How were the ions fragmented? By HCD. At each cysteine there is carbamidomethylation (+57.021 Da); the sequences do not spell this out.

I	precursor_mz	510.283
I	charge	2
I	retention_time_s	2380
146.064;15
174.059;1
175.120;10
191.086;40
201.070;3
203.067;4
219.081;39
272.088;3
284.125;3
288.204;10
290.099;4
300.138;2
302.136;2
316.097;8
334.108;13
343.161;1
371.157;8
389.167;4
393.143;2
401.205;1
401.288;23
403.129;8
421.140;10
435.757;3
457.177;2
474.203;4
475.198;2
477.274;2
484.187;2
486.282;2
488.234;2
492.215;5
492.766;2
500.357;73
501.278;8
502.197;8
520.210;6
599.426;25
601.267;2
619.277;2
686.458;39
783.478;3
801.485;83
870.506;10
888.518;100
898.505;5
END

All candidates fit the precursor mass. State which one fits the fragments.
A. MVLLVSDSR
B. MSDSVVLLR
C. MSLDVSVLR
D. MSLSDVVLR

Answer: B
b and y ions with a match: 2 for A, 13 for B, 5 for C and 5 for D.

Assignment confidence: almost certain, 99%
What each peak is: y8 (888.518), y7 (801.485), y4 (500.357), a2 (191.086), b2 (219.081), y6 (686.458), y5 (599.426), y3 (401.288), b3 (334.108), y8-H2O (870.506), y1 (175.120), b4 (421.140), y2 (288.204), b5-H2O (502.197), b3-H2O (316.097), b4-H2O (403.129), prec-H2O^2+ (501.278), b5 (520.210), a5 (492.215), int. SD (203.067), int. SDS (290.099), int. SDSV (389.167), y8-H2O^2+ (435.757), b2-H2O (201.070), int. SDS-H2O (272.088), int. DSV-H2O (284.125), y7-H2O (783.478), b6 (619.277), b6-H2O (601.267), int. DSV (302.136), a4 (393.143), int. DSVV (401.205)